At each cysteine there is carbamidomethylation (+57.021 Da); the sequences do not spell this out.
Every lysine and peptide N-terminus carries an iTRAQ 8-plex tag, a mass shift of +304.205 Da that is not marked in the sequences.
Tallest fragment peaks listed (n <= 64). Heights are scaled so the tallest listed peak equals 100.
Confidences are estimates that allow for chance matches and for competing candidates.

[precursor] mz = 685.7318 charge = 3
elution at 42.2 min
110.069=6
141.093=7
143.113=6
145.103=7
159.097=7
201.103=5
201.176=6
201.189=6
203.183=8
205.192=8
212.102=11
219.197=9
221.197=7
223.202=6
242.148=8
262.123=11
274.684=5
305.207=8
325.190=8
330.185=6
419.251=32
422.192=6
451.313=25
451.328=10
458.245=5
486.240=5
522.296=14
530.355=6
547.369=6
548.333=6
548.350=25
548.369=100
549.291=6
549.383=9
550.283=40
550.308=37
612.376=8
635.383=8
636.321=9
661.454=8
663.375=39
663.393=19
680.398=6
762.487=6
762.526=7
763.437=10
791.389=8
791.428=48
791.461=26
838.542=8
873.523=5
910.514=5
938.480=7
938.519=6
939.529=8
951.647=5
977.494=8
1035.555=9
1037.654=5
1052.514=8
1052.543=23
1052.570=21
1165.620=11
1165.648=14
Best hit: NMLQFNLQTLPK
Conf.: secure
Alternatives: none
Matched intensity: 47%; Bond coverage: 11 of 11; Species: Felis catus
What each peak is: 274.684: y2(2+), 419.251: b1, 451.313: y1, 522.296: a2, 530.355: y2-H2O, 548.369: y2, 550.283: b2, 635.383: a3, 661.454: y3, 663.375: b3, 762.487: y4, 763.437: a4, 791.428: b4, 873.523: y5-NH3, 938.519: b5, 1052.543: b6, 1165.620: b7

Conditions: The sample derives from Felis catus. Peptides were generated by digestion with trypsin. Instrument used: TripleTOF 5600.